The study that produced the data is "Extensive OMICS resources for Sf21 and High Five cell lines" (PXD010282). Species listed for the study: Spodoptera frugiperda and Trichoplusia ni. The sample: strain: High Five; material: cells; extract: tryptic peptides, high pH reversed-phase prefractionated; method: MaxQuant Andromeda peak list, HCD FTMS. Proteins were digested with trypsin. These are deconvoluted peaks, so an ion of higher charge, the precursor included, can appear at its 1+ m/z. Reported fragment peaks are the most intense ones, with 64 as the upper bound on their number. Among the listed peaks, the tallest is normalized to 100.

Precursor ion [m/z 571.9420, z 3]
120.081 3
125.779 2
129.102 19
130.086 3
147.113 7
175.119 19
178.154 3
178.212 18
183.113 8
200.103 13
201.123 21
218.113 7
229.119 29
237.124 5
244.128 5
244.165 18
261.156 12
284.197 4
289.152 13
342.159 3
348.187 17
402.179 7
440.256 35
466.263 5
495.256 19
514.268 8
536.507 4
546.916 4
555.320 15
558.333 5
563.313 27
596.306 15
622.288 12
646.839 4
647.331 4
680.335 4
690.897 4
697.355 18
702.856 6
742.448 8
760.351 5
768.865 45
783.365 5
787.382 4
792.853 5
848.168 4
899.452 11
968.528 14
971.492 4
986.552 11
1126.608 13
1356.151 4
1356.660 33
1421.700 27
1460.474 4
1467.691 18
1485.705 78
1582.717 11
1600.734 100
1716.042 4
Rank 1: LDEIRNEM(ox)TTFSNK (very high, 99%)
Mods: oxidation on M8
Elemental formula: C71H116N20O27S
Precursor mass error: +0.1 ppm
Backbone bonds with an ion: 10 of 13
Order taken from the database: R5-M8
Peak labels: 1600.734 = y13, 1485.705 = y12, 1356.660 = y11, 229.119 = b2, 1421.700 = y12-CH4SO, 201.123 = a2, 129.102 = y1-H2O, 495.256 = y4, 1467.691 = y12-H2O, 697.355 = y6, 348.187 = y3, 596.306 = y5, 261.156 = y2, 622.288 = y10++, 1582.717 = y13-H2O, 147.113 = y1, 244.128 = y2-NH3, 680.335 = y6-NH3, 120.081 = Imm-F, 130.086 = y1-NH3